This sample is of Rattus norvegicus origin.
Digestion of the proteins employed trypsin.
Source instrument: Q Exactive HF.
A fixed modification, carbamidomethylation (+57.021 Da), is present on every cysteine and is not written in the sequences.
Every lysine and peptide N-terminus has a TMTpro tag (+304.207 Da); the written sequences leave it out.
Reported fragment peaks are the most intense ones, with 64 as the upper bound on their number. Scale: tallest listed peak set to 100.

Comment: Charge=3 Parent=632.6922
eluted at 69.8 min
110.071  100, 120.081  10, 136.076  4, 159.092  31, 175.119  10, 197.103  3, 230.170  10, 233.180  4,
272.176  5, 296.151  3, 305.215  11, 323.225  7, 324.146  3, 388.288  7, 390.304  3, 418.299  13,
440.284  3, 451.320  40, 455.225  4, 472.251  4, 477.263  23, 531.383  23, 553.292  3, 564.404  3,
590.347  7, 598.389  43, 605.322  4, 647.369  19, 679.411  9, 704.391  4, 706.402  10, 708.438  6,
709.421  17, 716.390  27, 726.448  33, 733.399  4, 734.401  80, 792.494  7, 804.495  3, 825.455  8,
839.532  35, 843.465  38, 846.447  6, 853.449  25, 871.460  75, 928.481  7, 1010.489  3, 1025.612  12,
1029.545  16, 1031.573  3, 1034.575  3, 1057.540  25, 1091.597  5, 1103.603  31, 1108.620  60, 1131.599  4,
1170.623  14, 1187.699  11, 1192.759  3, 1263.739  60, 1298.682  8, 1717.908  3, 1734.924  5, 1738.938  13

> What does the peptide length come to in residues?
It has 11 residues.

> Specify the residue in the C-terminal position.
That is lysine (K).

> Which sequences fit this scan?
GDIGSHWLQFK - 0.99

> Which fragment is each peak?
110.071 -> immonium H; 734.401 -> b5; 871.460 -> b6; 598.389 -> y2; 451.320 -> y1; 843.465 -> a6; 839.532 -> y4; 726.448 -> y3; 159.092 -> immonium W; 716.390 -> b5-H2O; 1057.540 -> b7; 853.449 -> b6-H2O; 477.263 -> b2; 647.369 -> b4; 709.421 -> y3-NH3; 1029.545 -> a7; 1170.623 -> b8; 1025.612 -> y5; 305.215 -> tag ion; 706.402 -> a5; 120.081 -> immonium F; 1298.682 -> b9; 590.347 -> b3; 708.438 -> y3-H2O; 296.151 -> internal HW-CO; 324.146 -> internal HW
Looks chimeric with: LFNIPAER/2 at m/z 632.37, with 175.119 -> y1; 472.251 -> y4; 679.411 -> b3; 792.494 -> b4; 846.447 -> y7